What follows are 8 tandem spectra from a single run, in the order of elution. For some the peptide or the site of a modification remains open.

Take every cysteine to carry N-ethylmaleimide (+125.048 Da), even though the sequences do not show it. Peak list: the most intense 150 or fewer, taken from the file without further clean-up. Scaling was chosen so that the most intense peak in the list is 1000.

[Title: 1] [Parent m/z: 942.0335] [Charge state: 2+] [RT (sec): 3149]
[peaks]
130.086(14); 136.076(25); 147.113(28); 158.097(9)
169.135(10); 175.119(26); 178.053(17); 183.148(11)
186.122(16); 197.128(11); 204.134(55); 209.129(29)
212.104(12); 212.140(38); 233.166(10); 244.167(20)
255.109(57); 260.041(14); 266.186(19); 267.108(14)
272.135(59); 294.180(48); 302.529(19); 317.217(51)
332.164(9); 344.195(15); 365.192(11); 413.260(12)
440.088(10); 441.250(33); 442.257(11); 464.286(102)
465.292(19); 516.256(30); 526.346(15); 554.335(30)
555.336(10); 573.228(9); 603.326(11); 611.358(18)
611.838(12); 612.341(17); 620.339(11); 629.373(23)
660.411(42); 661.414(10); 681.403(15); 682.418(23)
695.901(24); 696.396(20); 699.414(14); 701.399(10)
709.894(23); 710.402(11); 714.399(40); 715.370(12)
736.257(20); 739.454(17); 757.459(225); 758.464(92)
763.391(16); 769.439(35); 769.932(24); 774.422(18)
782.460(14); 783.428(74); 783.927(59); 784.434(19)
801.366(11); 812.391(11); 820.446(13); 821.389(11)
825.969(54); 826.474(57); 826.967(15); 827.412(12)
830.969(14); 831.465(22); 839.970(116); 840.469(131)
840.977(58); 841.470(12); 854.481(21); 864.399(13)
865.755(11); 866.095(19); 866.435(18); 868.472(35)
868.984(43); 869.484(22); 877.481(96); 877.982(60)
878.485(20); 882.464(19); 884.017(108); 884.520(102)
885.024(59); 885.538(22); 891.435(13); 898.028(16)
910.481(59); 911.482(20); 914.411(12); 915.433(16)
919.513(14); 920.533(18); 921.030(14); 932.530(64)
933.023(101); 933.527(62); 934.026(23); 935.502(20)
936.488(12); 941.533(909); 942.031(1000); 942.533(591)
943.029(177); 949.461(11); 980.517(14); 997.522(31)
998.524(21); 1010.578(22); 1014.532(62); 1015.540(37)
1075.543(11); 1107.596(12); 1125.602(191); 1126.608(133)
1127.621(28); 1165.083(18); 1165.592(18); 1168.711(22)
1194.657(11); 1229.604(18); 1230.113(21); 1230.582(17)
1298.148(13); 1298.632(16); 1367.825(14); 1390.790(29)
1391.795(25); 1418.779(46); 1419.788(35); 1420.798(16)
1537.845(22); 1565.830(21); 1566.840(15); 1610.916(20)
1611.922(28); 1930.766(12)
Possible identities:
1) DRPFPTPVSKPPVFLGK with an M+1 precursor - very high
Mods: none
Order not fixed by the main ion series: P3-F4, P5-T6, P7-V8, P12-V13
Assigned peaks: [(942.031, "parent(2+)+i"), (941.533, "parent(2+)"), (942.533, "parent(2+)+2i"), (757.459, "y7"), (1125.602, "b10"), (943.029, "parent(2+)+3i"), (1126.608, "b10+i"), (840.469, "b15(2+)+i"), (839.970, "b15(2+)"), (884.017, "y16(2+)"), (464.286, "y4"), (884.520, "y16(2+)+i"), (933.023, "parent-17(2+)"), (758.464, "y7+i"), (783.428, "b14(2+)"), (932.530, "parent-18(2+)"), (933.527, "parent-17(2+)+i"), (783.927, "b14(2+)+i"), (910.481, "b8"), (272.135, "b2"), (885.024, "y16(2+)+2i"), (840.977, "b15(2+)+2i"), (255.109, "b2-17"), (204.134, "y2"), (317.217, "y3"), (294.180, "internal PPV"), (1418.779, "b13"), (660.411, "y6"), (868.472, "b16(2+)"), (1419.788, "b13+i"), (441.250, "internal PPVF"), (997.522, "b9"), (554.335, "internal PPVFL"), (516.256, "b4"), (1390.790, "a13"), (1611.922, "y15+i"), (1127.621, "b10+2i"), (147.113, "y1"), (1391.795, "a13+i"), (709.894, "b13(2+)"), (934.026, "parent-17(2+)+2i"), (1168.711, "y11"), (1537.845, "a14"), (831.465, "b15-17(2+)"), (1565.830, "b14"), (998.524, "b9+i"), (911.482, "b8+i"), (1610.916, "y15"), (784.434, "b14(2+)+2i"), (465.292, "y4+i"), (774.422, "b14-18(2+)"), (611.358, "internal PPVFLG"), (612.341, "b11(2+)+i"), (1420.798, "b13+2i"), (186.122, "y2-18"), (344.195, "internal PVF"), (1566.840, "b14+i"), (130.086, "y1-17"), (830.969, "b15-18(2+)"), (1107.596, "b10-18"), (611.838, "b11(2+)"), (197.128, "internal PV"), (603.326, "b11-17(2+)"), (710.402, "b13(2+)+i"), (442.257, "internal PPVF+i"), (661.414, "y6+i"), (555.336, "internal PPVFL+i"), (169.135, "internal PV-28")]

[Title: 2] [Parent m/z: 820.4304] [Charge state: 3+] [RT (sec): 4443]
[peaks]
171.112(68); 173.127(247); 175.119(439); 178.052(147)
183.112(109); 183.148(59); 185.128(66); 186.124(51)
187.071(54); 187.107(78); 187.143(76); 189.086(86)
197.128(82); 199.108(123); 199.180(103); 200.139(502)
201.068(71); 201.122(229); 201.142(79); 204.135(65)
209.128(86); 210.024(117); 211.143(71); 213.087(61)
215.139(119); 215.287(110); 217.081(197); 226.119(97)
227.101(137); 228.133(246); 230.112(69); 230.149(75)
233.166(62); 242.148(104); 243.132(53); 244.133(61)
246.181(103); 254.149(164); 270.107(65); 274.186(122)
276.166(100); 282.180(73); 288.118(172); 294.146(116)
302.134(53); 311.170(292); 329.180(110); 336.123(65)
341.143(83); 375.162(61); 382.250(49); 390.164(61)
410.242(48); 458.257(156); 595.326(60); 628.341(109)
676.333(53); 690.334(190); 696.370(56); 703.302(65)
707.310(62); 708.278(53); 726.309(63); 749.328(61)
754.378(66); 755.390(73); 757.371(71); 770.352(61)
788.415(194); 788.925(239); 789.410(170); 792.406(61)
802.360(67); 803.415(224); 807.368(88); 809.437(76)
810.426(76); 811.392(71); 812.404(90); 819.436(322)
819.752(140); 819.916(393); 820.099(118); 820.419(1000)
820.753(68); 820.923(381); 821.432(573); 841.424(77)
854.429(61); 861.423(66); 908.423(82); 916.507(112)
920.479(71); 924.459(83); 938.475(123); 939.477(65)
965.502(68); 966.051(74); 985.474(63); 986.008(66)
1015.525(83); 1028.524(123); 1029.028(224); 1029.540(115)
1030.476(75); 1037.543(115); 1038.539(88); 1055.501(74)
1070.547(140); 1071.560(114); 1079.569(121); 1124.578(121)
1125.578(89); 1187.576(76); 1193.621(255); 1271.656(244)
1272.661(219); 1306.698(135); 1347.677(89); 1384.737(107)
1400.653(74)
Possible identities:
1) NLTVTETQDAIFSVELTHPDVK with an M+2 precursor - very high
Mods: none
Order not fixed by the main ion series: N1-L2, T5-A10, P19-D20, V21-K22
Assigned peaks: [(200.139, "a2"), (311.170, "b3-18"), (228.133, "b2"), (1271.656, "y11"), (1272.661, "y11+i"), (458.257, "y4"), (819.752, "parent(3+)"), (938.475, "y8"), (1124.578, "y10"), (1037.543, "y9"), (329.180, "b3"), (1384.737, "y12"), (246.181, "y2"), (1125.578, "y10+i"), (1038.539, "y9+i"), (1015.525, "y18(2+)"), (201.142, "a2+i"), (841.424, "y15-17(2+)"), (809.437, "y7"), (1055.501, "b10-18"), (920.479, "y8-18"), (939.477, "y8+i"), (792.406, "y7-17"), (595.326, "y5"), (696.370, "y6"), (410.242, "b4-18")]

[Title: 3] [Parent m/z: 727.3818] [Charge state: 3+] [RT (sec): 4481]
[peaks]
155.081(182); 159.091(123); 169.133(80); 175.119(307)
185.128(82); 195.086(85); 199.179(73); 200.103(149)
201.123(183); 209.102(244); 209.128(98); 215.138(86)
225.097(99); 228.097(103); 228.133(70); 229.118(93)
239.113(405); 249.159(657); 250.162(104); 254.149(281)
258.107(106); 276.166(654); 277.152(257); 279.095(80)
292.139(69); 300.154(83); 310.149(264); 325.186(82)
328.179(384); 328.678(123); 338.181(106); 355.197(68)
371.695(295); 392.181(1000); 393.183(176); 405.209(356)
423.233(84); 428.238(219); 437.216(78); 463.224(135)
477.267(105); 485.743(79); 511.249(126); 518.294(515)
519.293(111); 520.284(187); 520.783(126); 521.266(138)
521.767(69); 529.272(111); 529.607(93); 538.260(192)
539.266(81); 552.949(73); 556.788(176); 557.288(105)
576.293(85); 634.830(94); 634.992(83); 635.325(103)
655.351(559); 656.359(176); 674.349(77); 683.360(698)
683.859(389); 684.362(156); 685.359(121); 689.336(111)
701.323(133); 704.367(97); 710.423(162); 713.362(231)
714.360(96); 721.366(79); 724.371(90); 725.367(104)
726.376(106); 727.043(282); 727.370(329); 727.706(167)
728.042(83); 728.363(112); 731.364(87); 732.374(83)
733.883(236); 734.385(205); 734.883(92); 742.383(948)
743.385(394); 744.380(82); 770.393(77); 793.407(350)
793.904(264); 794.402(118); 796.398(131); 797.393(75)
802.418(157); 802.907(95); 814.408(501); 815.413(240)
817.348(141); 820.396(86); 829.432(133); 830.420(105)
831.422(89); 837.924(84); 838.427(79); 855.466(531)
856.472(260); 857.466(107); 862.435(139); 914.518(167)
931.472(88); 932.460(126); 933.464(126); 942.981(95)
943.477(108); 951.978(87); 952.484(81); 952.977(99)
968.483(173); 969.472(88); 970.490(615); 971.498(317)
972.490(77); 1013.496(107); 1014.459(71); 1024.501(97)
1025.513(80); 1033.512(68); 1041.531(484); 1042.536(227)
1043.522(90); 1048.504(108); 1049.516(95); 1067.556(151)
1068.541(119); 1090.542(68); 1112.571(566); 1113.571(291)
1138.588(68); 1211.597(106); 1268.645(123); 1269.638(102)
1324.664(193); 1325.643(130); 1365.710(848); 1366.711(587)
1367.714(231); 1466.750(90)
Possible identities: none found

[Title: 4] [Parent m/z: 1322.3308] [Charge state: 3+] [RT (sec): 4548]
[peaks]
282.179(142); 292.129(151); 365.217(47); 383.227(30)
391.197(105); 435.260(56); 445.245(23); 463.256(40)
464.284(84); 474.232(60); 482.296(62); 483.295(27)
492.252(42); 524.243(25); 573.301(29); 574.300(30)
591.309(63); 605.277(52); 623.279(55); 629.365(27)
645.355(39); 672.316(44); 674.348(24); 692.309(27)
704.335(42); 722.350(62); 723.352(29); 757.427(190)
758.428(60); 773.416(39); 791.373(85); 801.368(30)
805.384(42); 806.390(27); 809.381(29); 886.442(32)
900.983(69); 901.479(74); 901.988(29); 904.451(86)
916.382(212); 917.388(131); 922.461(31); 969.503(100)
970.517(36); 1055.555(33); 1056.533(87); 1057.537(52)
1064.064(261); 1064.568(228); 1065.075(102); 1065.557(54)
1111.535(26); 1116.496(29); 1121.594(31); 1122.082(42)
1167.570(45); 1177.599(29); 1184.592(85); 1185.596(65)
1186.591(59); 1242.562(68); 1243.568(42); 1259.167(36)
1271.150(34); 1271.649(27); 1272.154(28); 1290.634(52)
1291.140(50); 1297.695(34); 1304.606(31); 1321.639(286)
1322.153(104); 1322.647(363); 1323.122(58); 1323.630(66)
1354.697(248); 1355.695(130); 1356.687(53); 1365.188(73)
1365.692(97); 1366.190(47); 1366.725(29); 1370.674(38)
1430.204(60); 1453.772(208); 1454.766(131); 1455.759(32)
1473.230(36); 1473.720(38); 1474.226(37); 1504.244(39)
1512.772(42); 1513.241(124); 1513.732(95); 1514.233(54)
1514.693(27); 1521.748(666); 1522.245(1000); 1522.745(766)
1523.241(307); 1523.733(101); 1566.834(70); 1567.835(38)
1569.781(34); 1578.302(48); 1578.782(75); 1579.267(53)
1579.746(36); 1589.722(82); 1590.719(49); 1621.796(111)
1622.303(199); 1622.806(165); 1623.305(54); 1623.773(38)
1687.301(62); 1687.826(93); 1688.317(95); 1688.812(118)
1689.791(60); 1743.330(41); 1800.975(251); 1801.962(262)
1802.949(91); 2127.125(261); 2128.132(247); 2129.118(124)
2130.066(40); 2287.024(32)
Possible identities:
1) VTVYQMSLPSESTGIEDPTQPHIVGIQSPDQQAALAR with an M+1 precursor - very high
Mods: none
Order not fixed by the main ion series: V1-Y4, S10-E11, S12-T13, G14-E16, P18-Q20, P21-H22, P29-D30, Q32-R37
Assigned peaks: [(1522.245, "y29(2+)+i"), (1522.745, "y29(2+)+2i"), (1521.748, "y29(2+)"), (1523.241, "y29(2+)+3i"), (2127.125, "y20"), (1064.064, "y20(2+)"), (1800.975, "y17"), (1354.697, "y13"), (2128.132, "y20+i"), (1064.568, "y20(2+)+i"), (1453.772, "y14"), (1622.303, "y31(2+)+i"), (757.427, "y7"), (1622.806, "y31(2+)+2i"), (292.129, "internal YQ"), (282.179, "b3-18"), (1454.766, "y14+i"), (1355.695, "y13+i"), (1513.241, "y29-17(2+)"), (2129.118, "y20+2i"), (1621.796, "y31(2+)"), (391.197, "internal VYQ"), (1065.075, "y20(2+)+2i"), (969.503, "y9"), (1365.692, "y26(2+)+i"), (1513.732, "y29-17(2+)+i"), (1056.533, "y10"), (904.451, "b8-18"), (791.373, "b7-18"), (1184.592, "y11"), (901.479, "y17(2+)+i"), (1365.188, "y26(2+)"), (1566.834, "y15"), (900.983, "y17(2+)"), (1185.596, "y11+i"), (591.309, "b5"), (1687.301, "y32(2+)"), (722.350, "b6"), (758.428, "y7+i"), (1186.591, "y11+2i"), (435.260, "a4"), (1514.233, "y29-17(2+)+2i"), (1623.305, "y31(2+)+3i"), (1356.687, "y13+2i"), (1057.537, "y10+i"), (1578.302, "y30(2+)"), (1366.190, "y26(2+)+2i"), (1167.570, "y11-17"), (1512.772, "y29-18(2+)"), (704.335, "b6-18"), (463.256, "b4"), (1567.835, "y15+i"), (1473.720, "y28(2+)+i"), (1474.226, "y28(2+)+2i"), (1473.230, "y28(2+)"), (1569.781, "y30-17(2+)"), (1271.150, "y24(2+)"), (1297.695, "y12"), (1055.555, "y20-17(2+)"), (1455.759, "y14+2i"), (922.461, "b8"), (1121.594, "y21(2+)"), (1304.606, "b12-18"), (574.300, "b5-18+i"), (809.381, "b7"), (573.301, "b5-18"), (901.988, "y17(2+)+2i"), (1177.599, "y22-17(2+)"), (723.352, "b6+i"), (1272.154, "y24(2+)+2i"), (629.365, "y6"), (1271.649, "y24(2+)+i"), (445.245, "b4-18")]

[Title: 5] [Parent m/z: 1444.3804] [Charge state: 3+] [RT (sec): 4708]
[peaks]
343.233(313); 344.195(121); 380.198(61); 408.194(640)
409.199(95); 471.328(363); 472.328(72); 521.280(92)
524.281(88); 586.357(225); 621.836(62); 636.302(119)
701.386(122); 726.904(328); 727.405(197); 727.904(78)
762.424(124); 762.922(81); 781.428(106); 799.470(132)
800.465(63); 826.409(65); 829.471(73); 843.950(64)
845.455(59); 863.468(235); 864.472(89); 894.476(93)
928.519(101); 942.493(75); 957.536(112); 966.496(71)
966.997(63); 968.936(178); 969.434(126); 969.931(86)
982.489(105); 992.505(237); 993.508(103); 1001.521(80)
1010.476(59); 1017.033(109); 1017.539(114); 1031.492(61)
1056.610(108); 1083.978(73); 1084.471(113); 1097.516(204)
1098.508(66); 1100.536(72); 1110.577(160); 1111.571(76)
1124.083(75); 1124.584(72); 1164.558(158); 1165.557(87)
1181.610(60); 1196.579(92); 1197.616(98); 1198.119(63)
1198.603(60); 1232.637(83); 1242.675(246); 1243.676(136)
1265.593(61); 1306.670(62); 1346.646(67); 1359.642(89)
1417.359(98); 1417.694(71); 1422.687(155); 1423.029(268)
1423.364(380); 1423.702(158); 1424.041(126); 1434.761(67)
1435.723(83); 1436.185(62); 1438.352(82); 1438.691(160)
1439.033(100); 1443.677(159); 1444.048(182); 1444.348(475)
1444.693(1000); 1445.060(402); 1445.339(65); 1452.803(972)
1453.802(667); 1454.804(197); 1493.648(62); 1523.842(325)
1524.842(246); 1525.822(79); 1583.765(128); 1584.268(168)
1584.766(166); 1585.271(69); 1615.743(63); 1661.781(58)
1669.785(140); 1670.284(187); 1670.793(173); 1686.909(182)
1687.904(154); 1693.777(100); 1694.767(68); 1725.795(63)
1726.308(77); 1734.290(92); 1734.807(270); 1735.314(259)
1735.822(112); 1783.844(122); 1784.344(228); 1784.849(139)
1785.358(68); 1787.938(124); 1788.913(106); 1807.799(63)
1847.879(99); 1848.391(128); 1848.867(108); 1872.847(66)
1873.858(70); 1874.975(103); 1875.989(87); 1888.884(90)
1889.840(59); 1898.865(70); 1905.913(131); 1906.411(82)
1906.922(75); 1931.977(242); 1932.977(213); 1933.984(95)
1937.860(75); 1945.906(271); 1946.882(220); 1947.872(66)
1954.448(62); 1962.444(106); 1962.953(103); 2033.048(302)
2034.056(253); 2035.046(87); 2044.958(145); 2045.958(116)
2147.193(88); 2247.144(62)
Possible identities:
1) M(+15.99)FILDKVEGDTCSLNEFTITGSTYAPIGEVQKDDKPVK with an M+1 precursor - high
Mods: oxidation on M1
Order not fixed by the main ion series: M1-I3, G9-D10, S13-L14, T18-I19, P26-I27, G28-E29, P36-K38
Assigned peaks: [(1452.803, "y13"), (1453.802, "y13+i"), (408.194, "b3"), (471.328, "y4"), (726.904, "y13(2+)"), (1523.842, "y14"), (343.233, "y3"), (2033.048, "y19"), (2034.056, "y19+i"), (1524.842, "y14+i"), (1242.675, "y11"), (1931.977, "y18"), (992.505, "b8"), (863.468, "b7"), (1784.344, "y32(2+)+i"), (586.357, "y5"), (1932.977, "y18+i"), (727.405, "y13(2+)+i"), (1454.804, "y13+2i"), (1670.284, "y30(2+)+i"), (1686.909, "y15"), (968.936, "b16(2+)"), (1670.793, "y30(2+)+2i"), (1584.268, "y28(2+)+i"), (1584.766, "y28(2+)+2i"), (1438.691, "parent-17(3+)+i"), (1164.558, "b10"), (1687.904, "y15+i"), (1669.785, "y30(2+)"), (1784.849, "y32(2+)+2i"), (1243.676, "y11+i"), (799.470, "b7-64"), (1583.765, "y28(2+)"), (1848.391, "y33(2+)+i"), (969.434, "b16(2+)+i"), (1787.938, "y16"), (762.424, "y14(2+)"), (1783.844, "y32(2+)"), (701.386, "y6"), (344.195, "b3-64"), (636.302, "b5"), (1017.539, "y19(2+)+i"), (1084.471, "b18-17(2+)"), (957.536, "y8"), (1017.033, "y19(2+)"), (1056.610, "y9"), (1874.975, "y17"), (993.508, "b8+i"), (1693.777, "b14"), (1439.033, "parent-17(3+)+2i"), (1847.879, "y33(2+)"), (1197.616, "y22(2+)"), (1933.984, "y18+2i"), (409.199, "b3+i"), (894.476, "y16(2+)"), (521.280, "b4"), (1734.290, "y31(2+)"), (864.472, "b7+i"), (2035.046, "y19+2i"), (1875.989, "y17+i"), (1165.557, "b10+i"), (969.931, "b16(2+)+2i"), (1438.352, "parent-17(3+)"), (762.922, "y14(2+)+i"), (727.904, "y13(2+)+2i"), (1726.308, "y31-17(2+)+i"), (1124.083, "y21(2+)"), (1083.978, "b18-18(2+)"), (829.471, "y7"), (1124.584, "y21(2+)+i"), (472.328, "y4+i"), (966.496, "y18(2+)"), (1585.271, "y28(2+)+3i"), (1694.767, "b14+i"), (1785.358, "y32(2+)+3i"), (1434.761, "y13-18"), (1872.847, "b33(2+)"), (843.950, "y15(2+)"), (966.997, "y18(2+)+i"), (1198.119, "y22(2+)+i"), (1807.799, "b15"), (1725.795, "y31-17(2+)"), (1493.648, "b12"), (621.836, "y11(2+)"), (2247.144, "y21"), (1265.593, "b11"), (380.198, "a3"), (845.455, "b7-18")]

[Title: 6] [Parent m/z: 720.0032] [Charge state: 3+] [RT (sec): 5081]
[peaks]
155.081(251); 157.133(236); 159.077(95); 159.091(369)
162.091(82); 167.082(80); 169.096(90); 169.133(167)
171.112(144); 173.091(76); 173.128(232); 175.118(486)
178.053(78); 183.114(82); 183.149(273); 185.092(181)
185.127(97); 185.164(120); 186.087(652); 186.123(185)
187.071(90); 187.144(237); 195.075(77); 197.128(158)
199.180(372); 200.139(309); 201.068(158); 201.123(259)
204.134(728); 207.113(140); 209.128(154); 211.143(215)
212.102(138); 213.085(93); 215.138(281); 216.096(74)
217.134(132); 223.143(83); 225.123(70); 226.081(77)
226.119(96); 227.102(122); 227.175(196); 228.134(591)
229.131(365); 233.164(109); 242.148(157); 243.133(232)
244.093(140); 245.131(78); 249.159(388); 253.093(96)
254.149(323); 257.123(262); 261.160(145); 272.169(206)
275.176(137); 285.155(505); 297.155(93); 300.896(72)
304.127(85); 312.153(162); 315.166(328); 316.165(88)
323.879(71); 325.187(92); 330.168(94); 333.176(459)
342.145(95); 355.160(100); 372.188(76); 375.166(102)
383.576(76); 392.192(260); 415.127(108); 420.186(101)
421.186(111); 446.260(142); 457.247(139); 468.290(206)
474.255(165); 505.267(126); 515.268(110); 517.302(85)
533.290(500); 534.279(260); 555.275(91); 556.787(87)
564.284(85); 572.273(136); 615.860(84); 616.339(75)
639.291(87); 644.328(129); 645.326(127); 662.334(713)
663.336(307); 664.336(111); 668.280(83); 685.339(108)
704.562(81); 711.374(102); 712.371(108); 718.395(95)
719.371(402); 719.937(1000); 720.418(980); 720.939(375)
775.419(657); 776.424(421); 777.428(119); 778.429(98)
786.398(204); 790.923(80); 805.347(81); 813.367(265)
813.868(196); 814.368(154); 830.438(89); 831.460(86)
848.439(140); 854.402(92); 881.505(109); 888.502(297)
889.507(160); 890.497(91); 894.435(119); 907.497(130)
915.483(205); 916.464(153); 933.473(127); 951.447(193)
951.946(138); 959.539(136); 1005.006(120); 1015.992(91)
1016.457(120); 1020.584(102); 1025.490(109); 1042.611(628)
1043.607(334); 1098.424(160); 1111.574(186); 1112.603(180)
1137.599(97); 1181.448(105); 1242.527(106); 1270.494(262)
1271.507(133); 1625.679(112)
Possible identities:
1) GAGAYICGEETALIESIEGK + a sodium ion in place of a proton (+21.982 Da) (site open) - high
Assigned peaks: [(204.134, "y2"), (662.334, "y6"), (775.419, "y7"), (186.087, "b3"), (533.290, "y5"), (333.176, "y3"), (776.424, "y7+i"), (229.131, "a4"), (315.166, "y3-18"), (663.336, "y6+i"), (888.502, "y8"), (813.367, "y14(2+)"), (257.123, "b4"), (1270.494, "b12"), (392.192, "a5"), (813.868, "y14(2+)+i"), (951.447, "y16(2+)"), (186.123, "y2-18"), (889.507, "y8+i"), (1098.424, "b10"), (814.368, "y14(2+)+2i"), (446.260, "y4"), (951.946, "y16(2+)+i"), (959.539, "y9"), (1271.507, "b12+i"), (644.328, "y6-18"), (777.428, "y7+2i"), (664.336, "y6+2i"), (1181.448, "b11-18"), (420.186, "b5"), (778.429, "y7+3i")]

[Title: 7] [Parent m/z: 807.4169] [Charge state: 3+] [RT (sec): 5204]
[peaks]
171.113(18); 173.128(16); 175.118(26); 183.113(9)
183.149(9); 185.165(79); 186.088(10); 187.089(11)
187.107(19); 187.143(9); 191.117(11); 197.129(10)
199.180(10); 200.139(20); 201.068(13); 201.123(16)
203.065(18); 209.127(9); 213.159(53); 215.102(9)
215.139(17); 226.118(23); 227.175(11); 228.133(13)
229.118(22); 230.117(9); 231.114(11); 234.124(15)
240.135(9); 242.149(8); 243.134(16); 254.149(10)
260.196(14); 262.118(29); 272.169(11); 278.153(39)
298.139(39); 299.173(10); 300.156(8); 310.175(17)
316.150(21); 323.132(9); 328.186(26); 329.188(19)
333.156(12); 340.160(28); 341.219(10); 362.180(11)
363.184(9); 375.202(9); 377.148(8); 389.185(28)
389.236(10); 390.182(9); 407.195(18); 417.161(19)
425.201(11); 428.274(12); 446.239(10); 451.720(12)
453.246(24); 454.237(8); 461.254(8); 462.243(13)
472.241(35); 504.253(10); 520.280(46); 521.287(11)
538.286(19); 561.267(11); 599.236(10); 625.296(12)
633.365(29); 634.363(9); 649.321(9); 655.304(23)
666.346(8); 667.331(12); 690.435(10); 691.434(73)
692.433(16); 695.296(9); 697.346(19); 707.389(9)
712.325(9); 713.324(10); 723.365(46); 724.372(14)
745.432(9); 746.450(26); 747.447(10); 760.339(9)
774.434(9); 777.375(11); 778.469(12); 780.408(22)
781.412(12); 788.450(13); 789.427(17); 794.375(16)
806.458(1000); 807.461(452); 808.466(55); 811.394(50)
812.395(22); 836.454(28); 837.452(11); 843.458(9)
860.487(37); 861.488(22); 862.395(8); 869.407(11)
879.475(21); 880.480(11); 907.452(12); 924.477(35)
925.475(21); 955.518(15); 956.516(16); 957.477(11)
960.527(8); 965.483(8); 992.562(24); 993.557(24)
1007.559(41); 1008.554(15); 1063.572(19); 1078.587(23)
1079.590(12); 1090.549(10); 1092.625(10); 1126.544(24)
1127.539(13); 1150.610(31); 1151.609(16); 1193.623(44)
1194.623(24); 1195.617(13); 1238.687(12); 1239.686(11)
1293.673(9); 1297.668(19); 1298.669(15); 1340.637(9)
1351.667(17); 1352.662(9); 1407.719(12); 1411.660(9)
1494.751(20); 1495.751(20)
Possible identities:
1) VLSGDPQNISDVDAFNLLLEMK with an M+2 precursor - very high
Mods: none
Order not fixed by the main ion series: V1-L2, S3-D5, P6-Q7, M21-K22
Assigned peaks: [(185.165, "a2"), (213.159, "b2"), (811.394, "b8"), (520.280, "y4"), (1193.623, "y10"), (1007.559, "y8"), (298.139, "internal ISD-18"), (278.153, "y2"), (860.487, "y7"), (472.241, "b5"), (924.477, "b9"), (633.365, "y5"), (340.160, "internal PQN"), (389.185, "y3-18"), (746.450, "y6"), (1194.623, "y10+i"), (453.246, "internal PQNI"), (1126.544, "b11"), (1078.587, "y9"), (655.304, "internal PQNISD"), (861.488, "y7+i"), (812.395, "b8+i"), (925.475, "b9+i"), (316.150, "internal ISD"), (1495.751, "y13+i"), (1494.751, "y13"), (417.161, "internal SDVD"), (697.346, "b7"), (407.195, "y3"), (794.375, "b8-17"), (1008.554, "y8+i"), (1127.539, "b11+i"), (1195.617, "y10+2i"), (907.452, "b9-17"), (1407.719, "y12"), (333.156, "internal AFN"), (1079.590, "y9+i"), (521.287, "y4+i"), (747.447, "y6+i"), (341.219, "internal NLL"), (446.239, "internal AFNL"), (1411.660, "b14"), (843.458, "y7-17"), (1340.637, "b13"), (375.202, "internal FNL"), (634.363, "y5+i"), (965.483, "y17-17(2+)")]

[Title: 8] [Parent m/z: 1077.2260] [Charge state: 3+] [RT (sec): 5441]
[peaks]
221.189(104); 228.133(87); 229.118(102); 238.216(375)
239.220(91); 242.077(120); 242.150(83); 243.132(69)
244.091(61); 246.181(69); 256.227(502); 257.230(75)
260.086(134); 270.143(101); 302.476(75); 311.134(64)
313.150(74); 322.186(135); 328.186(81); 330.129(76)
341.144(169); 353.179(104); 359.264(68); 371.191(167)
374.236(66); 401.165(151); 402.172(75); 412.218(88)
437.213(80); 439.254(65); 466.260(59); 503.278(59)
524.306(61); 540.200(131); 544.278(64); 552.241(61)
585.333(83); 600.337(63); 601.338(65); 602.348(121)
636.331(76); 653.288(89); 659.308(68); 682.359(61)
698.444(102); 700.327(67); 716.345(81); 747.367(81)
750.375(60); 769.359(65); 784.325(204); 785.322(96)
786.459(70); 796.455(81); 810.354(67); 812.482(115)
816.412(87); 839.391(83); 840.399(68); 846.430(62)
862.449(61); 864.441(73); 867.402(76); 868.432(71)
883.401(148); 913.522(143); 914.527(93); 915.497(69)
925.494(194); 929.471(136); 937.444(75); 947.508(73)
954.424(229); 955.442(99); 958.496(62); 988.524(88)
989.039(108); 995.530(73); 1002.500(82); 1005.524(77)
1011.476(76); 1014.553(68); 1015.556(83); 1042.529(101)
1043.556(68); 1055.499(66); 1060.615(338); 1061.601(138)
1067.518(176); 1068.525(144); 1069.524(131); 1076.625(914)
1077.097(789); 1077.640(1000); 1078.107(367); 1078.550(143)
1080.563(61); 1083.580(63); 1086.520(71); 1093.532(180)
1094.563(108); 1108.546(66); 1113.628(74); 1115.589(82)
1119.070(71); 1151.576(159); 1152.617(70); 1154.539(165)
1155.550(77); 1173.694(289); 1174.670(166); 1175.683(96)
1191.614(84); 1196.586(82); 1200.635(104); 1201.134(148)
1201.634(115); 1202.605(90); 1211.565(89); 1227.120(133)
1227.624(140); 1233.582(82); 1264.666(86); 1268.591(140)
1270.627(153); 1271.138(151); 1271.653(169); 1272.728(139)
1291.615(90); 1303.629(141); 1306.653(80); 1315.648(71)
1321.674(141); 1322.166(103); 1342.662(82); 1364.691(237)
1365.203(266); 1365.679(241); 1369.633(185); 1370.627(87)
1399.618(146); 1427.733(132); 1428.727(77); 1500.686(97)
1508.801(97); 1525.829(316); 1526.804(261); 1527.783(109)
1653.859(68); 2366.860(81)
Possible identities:
1) DGSVPLLAEIFAGGCAGGSQVIFTNPLEIVK with an M+2 precursor - moderate
2) DGSVPLLAEIFAGGCAGGSQ(+0.98)VIFTNPLEIVK with an M+1 precursor - very low
Either deamidation, or the instrument picked a heavier isotope.
Assigned peaks (best match): [(1060.615, "y9"), (1173.694, "y10"), (341.144, "b4-18"), (913.522, "y8"), (1321.674, "y25-17(2+)"), (260.086, "b3"), (242.077, "b3-18"), (812.482, "y7"), (1322.166, "y25-17(2+)+i"), (698.444, "y6"), (914.527, "y8+i"), (1264.666, "y24-18(2+)"), (864.441, "b9-18"), (995.530, "b10"), (246.181, "y2"), (359.264, "y3"), (1043.556, "y20(2+)"), (1108.546, "y21-17(2+)")]

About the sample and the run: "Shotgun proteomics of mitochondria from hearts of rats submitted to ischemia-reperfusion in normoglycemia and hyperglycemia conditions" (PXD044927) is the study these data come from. This sample is of Rattus norvegicus origin. The sample: material: cardiac mitochondria; treatment: ex vivo ischemia-reperfusion; medium: hyperglycemic Krebs-Henseleit buffer. Protease: trypsin. The instrument in this experiment was Q Exactive HF.